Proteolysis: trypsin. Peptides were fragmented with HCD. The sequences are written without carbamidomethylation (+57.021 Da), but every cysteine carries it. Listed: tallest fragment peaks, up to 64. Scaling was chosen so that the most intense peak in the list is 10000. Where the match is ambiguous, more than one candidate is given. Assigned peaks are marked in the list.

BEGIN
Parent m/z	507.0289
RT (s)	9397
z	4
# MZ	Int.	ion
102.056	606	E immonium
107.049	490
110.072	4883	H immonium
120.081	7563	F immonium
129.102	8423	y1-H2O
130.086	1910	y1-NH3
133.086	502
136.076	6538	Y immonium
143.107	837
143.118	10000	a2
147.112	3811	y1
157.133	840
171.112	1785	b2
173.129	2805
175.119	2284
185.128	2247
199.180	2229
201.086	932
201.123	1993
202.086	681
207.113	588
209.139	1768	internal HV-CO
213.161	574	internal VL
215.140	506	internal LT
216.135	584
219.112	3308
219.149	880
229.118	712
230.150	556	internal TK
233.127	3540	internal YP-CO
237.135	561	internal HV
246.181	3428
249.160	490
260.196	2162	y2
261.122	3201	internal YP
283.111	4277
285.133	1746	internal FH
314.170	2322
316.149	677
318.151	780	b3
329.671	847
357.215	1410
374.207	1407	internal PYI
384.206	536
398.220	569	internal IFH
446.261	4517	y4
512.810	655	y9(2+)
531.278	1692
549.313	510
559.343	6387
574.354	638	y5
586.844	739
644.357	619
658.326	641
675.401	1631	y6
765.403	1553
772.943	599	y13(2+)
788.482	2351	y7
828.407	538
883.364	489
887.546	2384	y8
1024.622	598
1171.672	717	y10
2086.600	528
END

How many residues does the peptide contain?
Residues: 17.

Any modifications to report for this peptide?
Yes, specifically oxidation on M3.

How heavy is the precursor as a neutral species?
By the relation M = (m/z − 1.00728) × 4, M is 2024.086 Da.

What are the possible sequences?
{"GLM[Oxidation]YPYIFHVLTKGEIK": 0.98}

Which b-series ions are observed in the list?
b2 and b3.

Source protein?
Constitutive coactivator of PPAR-gamma-like protein 1 (FAM120A, Q9NZB2), residues 566 to 582.

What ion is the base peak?
The signal at m/z 143.118 is annotated a2: the first 2 residues (GL), charge 1+, minus CO.

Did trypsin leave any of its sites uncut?
1 missed, following K13.